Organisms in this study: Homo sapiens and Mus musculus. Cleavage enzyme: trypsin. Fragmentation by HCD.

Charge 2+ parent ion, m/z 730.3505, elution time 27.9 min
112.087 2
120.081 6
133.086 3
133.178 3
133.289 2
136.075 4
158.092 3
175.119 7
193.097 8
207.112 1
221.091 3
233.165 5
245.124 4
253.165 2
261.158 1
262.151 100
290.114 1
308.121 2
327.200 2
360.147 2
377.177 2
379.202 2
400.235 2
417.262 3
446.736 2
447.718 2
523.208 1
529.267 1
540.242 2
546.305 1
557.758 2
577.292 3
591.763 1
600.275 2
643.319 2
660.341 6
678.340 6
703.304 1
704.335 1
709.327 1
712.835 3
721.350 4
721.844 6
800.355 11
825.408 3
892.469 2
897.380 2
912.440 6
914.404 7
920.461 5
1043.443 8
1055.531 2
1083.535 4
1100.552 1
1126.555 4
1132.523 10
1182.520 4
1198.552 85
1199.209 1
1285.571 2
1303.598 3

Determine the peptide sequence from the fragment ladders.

Converting the precursor at m/z 730.3505 (2+) to neutral mass gives 1458.686 Da.

From the C-terminus, the y series, with water plus one proton (19.018) as its origin:
y1 175.119: +156.101 = R
y2 262.151: +87.032 = S
y3 377.177: +115.026 = D
y4 540.242: +163.065 = Y
y5 703.304: +163.062 = Y
y6 800.355: +97.051 = P
y7 914.404: +114.049 = N
y8 1043.443: +129.039 = E
Last y ion to whole peptide (MH+): 416.25 = an open gap

b series | from N-terminus | start H+ (1.007):
b2 261.158: +260.151 = maybe F + L/I; order not shown
b3 417.262: +156.104 = R
b4 546.305: +129.043 = E
b5 660.341: +114.036 = N
b7 920.461: +260.120 = maybe L/I + M(+15.99), or P + Y; order not shown
b8 1083.535: +163.074 = Y
b9 1198.552: +115.017 = D
b10 1285.571: +87.019 = S
The whole peptide (MH+ - H2O) lies 156.11 above the last b ion, matching R

The steps fix [260.151 Da]RENPYYDSR, where a mass stands for residues that they leave open.

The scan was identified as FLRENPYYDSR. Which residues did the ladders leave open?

The gap of 260.151 is FL, calculated 260.152.
Total: 1458.689 Da calculated, 1458.686 Da from the precursor.

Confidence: 99%
Assignments: 175.119: y1; 262.151: y2; 377.177: y3; 540.242: y4; 703.304: y5; 800.355: y6; 914.404: y7; 1043.443: y8; 600.275: y9++; 261.158: b2; 417.262: b3; 546.305: b4; 660.341: b5; 379.202: b6++; 920.461: b7; 1083.535: b8; 1198.552: b9; 1285.571: b10; 158.092: y1-NH3; 245.124: y2-NH3; 360.147: y3-NH3; 523.208: y4-NH3; 897.380: y7-NH3; 1182.520: y9-NH3; 591.763: y9-NH3++; 400.235: b3-NH3; 643.319: b5-NH3; 233.165: a2; 892.469: a7; 1055.531: a8; 721.350: precursor-H2O++; 721.844: precursor-NH3++; 112.087: imm R-NH3; 120.081: imm F; 136.075: imm Y